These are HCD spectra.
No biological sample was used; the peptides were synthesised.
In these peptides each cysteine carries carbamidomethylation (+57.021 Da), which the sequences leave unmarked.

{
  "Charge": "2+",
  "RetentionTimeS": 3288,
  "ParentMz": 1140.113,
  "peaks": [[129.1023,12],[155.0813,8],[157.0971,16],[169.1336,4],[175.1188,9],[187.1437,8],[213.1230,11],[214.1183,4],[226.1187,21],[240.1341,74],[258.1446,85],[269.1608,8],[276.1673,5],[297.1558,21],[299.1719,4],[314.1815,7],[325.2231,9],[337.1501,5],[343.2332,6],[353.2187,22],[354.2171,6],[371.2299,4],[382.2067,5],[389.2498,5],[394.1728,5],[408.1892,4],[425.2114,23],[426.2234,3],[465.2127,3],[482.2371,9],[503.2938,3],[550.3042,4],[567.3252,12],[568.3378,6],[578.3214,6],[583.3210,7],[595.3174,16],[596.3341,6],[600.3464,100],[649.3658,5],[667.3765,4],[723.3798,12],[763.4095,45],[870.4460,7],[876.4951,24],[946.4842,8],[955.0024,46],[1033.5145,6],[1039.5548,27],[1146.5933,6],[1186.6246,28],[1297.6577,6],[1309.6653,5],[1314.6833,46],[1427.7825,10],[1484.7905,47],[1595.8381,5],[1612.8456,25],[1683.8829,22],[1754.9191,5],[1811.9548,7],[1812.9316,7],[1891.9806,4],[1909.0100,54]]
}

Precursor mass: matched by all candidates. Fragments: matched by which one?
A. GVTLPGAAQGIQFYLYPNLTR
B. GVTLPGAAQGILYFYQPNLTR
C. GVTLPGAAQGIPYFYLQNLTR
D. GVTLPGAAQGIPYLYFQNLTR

A
Matched b and y ion counts: 22 for A, 19 for B, 18 for C and 18 for D.

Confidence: 99%
Explained peaks: 600.3464 = y5, 258.1446 = b3, 240.1341 = b3-H2O, 1909.0100 = y17, 1484.7905 = y12, 955.0024 = y17^2, 1314.6833 = y10, 763.4095 = y6, 1186.6246 = y9, 1039.5548 = y8, 1612.8456 = y13, 876.4951 = y7, 425.2114 = int. PGAAQ, 353.2187 = b4-H2O, 1683.8829 = y14, 297.1558 = int. PGAA, 226.1187 = int. PGA, 157.0971 = b2, 129.1023 = a2, 482.2371 = int. PGAAQG, 175.1188 = y1, 946.4842 = y17-NH3^2, 155.0813 = int. PG, 583.3210 = y5-NH3, 1811.9548 = y16, 1297.6577 = y10-NH3, 343.2332 = a4, 596.3341 = b7, 276.1673 = y2, 649.3658 = b8-H2O, 1754.9191 = y15, 389.2498 = y3, 371.2299 = b4, 299.1719 = int. QGI, 1891.9806 = y17-NH3, 667.3765 = b8, 503.2938 = y4